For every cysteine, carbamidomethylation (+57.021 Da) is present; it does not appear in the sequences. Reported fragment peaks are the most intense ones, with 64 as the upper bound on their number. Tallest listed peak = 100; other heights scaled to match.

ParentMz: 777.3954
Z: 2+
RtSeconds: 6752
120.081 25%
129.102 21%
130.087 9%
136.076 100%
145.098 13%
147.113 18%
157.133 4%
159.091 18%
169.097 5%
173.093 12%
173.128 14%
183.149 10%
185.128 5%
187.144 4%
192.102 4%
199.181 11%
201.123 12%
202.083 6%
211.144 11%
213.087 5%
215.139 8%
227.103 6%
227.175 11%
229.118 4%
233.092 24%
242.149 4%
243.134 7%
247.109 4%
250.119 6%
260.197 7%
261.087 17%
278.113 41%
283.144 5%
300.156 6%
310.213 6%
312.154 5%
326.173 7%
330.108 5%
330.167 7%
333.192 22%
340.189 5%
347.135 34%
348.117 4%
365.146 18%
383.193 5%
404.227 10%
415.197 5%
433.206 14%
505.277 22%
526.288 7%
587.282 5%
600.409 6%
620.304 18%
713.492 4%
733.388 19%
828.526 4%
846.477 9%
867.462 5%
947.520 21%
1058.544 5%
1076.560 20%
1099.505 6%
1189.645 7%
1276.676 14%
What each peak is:
y1 +K: 147.11
y2 +W: 333.19
y3 +A: 404.23
y4 +T: 505.28
y5 +D: 620.30
y6 +I: 733.39
y7 +I: 846.48
y8 +T: 947.52
y9 +E: 1076.56
y10 +L: 1189.65
y11 +S: 1276.68
b2 +YN: 278.11
b3 +S: 365.15
y1-H2O: 129.10
y1-NH3: 130.09
y9-H2O: 1058.54
b2-NH3: 261.09
b3-H2O: 347.14
b3-NH3: 348.12
a2: 250.12
internal TA-CO: 145.10
internal TA: 173.09
internal SL-CO: 173.13
internal TI-CO: 187.14
internal II-CO: 199.18
internal SL: 201.12
internal NS: 202.08
internal TI: 215.14
internal II: 227.18
internal ID: 229.12
internal LE: 243.13
internal SLE-H2O: 312.15
internal SLE: 330.17
imm. Y: 136.08
imm. W: 159.09
Ranked matches:
#1 YNSLETIIDTAWK 0.99
Modified residues: none
Precursor mass error: -0.7 ppm
Intensity explained: 73%
Neutral mass: 1552.776 Da

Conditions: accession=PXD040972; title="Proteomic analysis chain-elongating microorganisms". Cell pellets lysed by bead beating in TEAB/NaDOC/B-PER, TCA precipitation, reduction, alkylation, trypsin digestion, HLB SPE; nanoLC C18 (EASY-nLC 1200) with Q Exactive Plus Orbitrap, DDA top 10, label-free quantification. Sample details: organism: Clostridium kluyveri-dominated enrichment culture; material: cell pellet; medium: mineral medium. Proteins were digested with trypsin. These are HCD spectra.